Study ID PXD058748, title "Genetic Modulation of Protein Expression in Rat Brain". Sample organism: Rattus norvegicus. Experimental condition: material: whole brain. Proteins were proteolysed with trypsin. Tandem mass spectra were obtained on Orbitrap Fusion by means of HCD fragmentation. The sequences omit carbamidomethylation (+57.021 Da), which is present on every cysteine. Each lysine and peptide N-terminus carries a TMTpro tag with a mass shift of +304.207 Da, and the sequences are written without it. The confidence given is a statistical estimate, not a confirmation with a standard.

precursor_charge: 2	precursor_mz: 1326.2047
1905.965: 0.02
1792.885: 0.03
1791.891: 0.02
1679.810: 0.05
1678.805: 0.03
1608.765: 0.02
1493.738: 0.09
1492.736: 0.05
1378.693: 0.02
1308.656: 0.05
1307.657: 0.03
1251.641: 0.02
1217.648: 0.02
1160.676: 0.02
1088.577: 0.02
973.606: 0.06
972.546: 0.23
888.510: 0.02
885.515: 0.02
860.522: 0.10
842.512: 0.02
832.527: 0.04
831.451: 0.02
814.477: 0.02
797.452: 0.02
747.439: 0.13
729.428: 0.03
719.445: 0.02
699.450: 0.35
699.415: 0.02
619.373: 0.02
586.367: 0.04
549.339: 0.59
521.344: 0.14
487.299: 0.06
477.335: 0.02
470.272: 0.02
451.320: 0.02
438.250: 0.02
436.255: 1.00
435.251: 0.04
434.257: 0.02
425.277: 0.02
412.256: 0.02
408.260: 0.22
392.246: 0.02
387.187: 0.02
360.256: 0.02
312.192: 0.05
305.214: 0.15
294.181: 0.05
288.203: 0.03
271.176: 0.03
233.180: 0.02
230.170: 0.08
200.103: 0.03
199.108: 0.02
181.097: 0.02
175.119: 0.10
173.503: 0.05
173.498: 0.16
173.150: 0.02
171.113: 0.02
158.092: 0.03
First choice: MLPTIIADNAGYDSADLVAQLR
ID confidence: 99%
Modified residues: only the fixed ones; Chemical formula: C110[13C]7H192N28[15N]2O37S; Calculated mass: 2650.3961 Da; Intensity explained: 84%; Cleavages seen: 16 of 21; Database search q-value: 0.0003; Organism: Rattus norvegicus; Precursor neutral mass: 2650.395 Da; Stretches of unproven order: P3-T4, A7-D8, G11-D13, A19-Q20
What each peak is:
436.255	b1
549.339	b2
699.450	y6
972.546	y9
408.260	a1
305.214	intact tag
521.344	a2
747.439	b4
860.522	b5
175.119	y1
1493.738	y14 isotope
973.606	b6
487.299	y4
1492.736	y14
312.192	int. LPT
294.181	int. LPT-H2O
1679.810	y16 isotope
832.527	a5
586.367	y5
729.428	b4-H2O
1792.885	y17 isotope
271.176	y2-NH3
1307.657	y12
200.103	int. AQ
158.092	y1-NH3
1678.805	y16
288.203	y2
181.097	int. PT-H2O
719.445	a4
1378.693	y13
797.452	y7-NH3
425.277	int. LPTI
842.512	b5-H2O
885.515	y8
199.108	int. PT
814.477	y7
387.187	int. SADL
1791.891	y17
171.113	int. VA
470.272	y4-NH3
412.256	int. LVAQ